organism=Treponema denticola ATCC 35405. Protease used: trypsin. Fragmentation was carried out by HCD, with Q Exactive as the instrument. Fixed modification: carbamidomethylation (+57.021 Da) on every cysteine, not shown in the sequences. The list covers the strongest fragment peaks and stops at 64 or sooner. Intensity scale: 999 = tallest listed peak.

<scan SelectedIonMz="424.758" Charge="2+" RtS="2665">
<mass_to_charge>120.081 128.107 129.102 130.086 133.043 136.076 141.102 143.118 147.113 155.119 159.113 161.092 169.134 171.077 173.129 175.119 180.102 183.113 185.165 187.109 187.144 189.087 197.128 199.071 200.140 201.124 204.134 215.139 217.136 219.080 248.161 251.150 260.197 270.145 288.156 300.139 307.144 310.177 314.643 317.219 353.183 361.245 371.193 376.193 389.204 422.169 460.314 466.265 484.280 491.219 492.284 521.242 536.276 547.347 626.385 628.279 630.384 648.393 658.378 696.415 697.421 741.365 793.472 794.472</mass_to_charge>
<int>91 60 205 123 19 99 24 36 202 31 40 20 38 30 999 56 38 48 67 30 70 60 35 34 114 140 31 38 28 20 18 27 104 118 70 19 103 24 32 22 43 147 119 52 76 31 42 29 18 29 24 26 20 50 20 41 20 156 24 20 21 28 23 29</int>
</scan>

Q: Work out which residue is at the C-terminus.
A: Lysine, K.

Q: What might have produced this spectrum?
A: SLTSVTLK
Estimated probability: 99%
Next best: none close

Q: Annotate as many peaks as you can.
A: 173.13 a2; 129.10 y1-H2O; 147.11 y1; 648.39 y6; 361.25 y3; 201.12 b2; 130.09 y1-NH3; 371.19 b4-H2O; 270.15 internal TSV-H2O; 260.20 y2; 389.20 b4; 288.16 internal TSV; 187.14 internal LT-CO; 189.09 internal TS; 547.35 y5; 183.11 b2-H2O; 460.31 y4; 159.11 internal SV-CO; 215.14 internal LT; 197.13 internal LT-H2O; 171.08 internal TS-H2O; 187.11 internal SV; 630.38 y6-H2O; 161.09 internal TS-CO